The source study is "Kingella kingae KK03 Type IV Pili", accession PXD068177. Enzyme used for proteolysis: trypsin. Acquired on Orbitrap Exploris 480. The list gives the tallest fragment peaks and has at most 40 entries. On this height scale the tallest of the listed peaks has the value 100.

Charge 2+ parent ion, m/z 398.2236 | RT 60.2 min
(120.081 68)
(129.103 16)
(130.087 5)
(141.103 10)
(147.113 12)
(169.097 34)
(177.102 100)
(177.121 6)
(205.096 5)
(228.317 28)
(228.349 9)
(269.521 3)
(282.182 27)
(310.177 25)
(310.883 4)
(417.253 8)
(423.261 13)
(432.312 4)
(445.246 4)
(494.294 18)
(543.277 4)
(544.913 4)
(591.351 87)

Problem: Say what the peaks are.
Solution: y1 (147.113); y2 (310.177); y3 (423.261); y4 (494.294); y5 (591.351); b2 (205.096); y1-H2O (129.103); y1-NH3 (130.087); a2 (177.102); int. PA-CO (141.103); int. PA (169.097); int. PAL (282.182); int. PALY (445.246); immonium F (120.081)

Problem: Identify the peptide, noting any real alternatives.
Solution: GFPALYK
Chance of being right: 0.99
Not ruled out: none in contention

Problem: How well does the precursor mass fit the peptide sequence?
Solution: Expected m/z 398.2236; deviation 0.0 ppm.